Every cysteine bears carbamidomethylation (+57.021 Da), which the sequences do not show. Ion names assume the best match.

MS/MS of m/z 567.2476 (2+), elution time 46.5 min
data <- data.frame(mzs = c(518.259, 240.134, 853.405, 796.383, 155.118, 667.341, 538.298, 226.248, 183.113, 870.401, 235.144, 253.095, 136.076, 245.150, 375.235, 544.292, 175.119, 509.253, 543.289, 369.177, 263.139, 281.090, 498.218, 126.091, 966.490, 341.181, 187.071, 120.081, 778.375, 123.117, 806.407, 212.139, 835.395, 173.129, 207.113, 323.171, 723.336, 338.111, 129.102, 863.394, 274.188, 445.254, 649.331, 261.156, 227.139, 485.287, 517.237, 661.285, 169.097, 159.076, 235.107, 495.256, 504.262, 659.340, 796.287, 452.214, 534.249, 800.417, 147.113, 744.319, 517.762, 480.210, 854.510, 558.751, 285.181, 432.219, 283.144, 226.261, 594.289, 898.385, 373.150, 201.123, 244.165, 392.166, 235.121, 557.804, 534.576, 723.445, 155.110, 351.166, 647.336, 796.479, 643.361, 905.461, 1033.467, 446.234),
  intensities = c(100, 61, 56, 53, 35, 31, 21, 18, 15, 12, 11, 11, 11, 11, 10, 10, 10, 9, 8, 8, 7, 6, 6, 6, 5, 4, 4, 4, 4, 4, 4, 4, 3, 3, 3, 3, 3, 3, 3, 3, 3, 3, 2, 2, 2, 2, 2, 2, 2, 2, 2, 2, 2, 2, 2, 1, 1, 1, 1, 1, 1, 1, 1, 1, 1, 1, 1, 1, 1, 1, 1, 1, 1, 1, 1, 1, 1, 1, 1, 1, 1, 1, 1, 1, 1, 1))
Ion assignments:
- 175.119: y1 +R
- 274.188: y2 +V
- 375.235: y3 +T
- 538.298: y4 +Y
- 667.341: y5 +E
- 796.383: y6 +E
- 853.405: y7 +G
- 966.490: y8 +L
- 281.090: b2 +S(+79.97)L
- 338.111: b3 +G
- 649.331: y5-H2O
- 778.375: y6-H2O
- 835.395: y7-H2O
- 183.113: b2-H3PO4
- 240.134: b3-H3PO4
- 369.177: b4-H3PO4
- 498.218: b5-H3PO4
- 661.285: b6-H3PO4
- 253.095: a2
- 518.259: precursor-H3PO4²⁺
- 159.076: int GE-CO
- 173.129: int TV-CO
- 187.071: int GE
- 201.123: int TV
- 136.076: imm Y
Sequence: S(+79.97)LGEEYTVR (confident)
Formula: C45H73N12O20P | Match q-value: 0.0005 | Order taken from the database: none

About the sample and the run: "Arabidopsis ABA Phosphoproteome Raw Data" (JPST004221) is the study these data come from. The sample was obtained from Arabidopsis thaliana. Conditions of this sample: strain: Col-0; genotype: wild type; material: root; treatment: abscisic acid (ABA); dose: 50 µM; time: 0 min; extract: phosphopeptide enrichment (HAMMOC). Protease: trypsin. Run on Q Exactive, fragmented with HCD.